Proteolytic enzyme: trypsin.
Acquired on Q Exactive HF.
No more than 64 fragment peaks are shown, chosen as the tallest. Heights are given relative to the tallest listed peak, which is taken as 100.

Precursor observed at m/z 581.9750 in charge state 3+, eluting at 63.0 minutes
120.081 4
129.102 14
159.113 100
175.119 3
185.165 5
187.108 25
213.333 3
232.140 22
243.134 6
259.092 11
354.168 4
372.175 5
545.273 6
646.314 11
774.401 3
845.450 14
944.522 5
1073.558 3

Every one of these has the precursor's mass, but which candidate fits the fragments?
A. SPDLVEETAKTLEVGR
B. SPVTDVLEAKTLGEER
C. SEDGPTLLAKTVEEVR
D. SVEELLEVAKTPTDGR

Option D. b and y ion matches: 2 for A, 1 for B, 1 for C and 9 for D.

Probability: 99%
Peak assignments: 159.113 -> a2, 175.119 -> y1, 187.108 -> b2, 232.140 -> y2, 243.134 -> int. EL, 259.092 -> int. EE, 354.168 -> int. EEL-H2O, 372.175 -> int. EEL, 545.273 -> y5, 646.314 -> y6, 774.401 -> y7, 845.450 -> y8, 944.522 -> y9, 1073.558 -> y10